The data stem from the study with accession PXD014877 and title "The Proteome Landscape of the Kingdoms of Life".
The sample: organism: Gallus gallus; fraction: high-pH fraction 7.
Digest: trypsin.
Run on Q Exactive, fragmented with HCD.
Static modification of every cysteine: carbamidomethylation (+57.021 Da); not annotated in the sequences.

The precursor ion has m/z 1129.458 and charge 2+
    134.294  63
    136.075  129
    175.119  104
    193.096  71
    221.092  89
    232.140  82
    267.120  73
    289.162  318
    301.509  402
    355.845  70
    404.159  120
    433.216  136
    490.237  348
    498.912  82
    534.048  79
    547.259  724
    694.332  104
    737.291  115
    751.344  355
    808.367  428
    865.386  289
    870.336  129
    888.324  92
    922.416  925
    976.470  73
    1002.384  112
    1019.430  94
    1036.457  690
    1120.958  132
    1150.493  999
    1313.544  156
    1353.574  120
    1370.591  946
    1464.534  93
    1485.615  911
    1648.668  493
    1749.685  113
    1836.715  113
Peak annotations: 136.075 imm Y | 175.119 y1 | 193.096 a2 | 221.092 b2 | 232.140 y2 | 289.162 y3 | 404.159 b5-H2O | 433.216 y5 | 490.237 y6 | 547.259 y7 | 694.332 y8 | 751.344 y9 | 808.367 y10 | 865.386 y11 | 870.336 b9-H2O | 888.324 b9 | 922.416 y12 | 1019.430 y23^2 | 1036.457 y13 | 1120.958 precursor-NH3^2 | 1150.493 y14 | 1313.544 y15 | 1353.574 y16-NH3 | 1370.591 y16 | 1485.615 y17 | 1648.668 y18
Call: GYGGSSTYDGYNNGGGGFGGGSGGR (prob. 99%)
Formula: C93H128N30O37
Share of listed intensity explained: 87%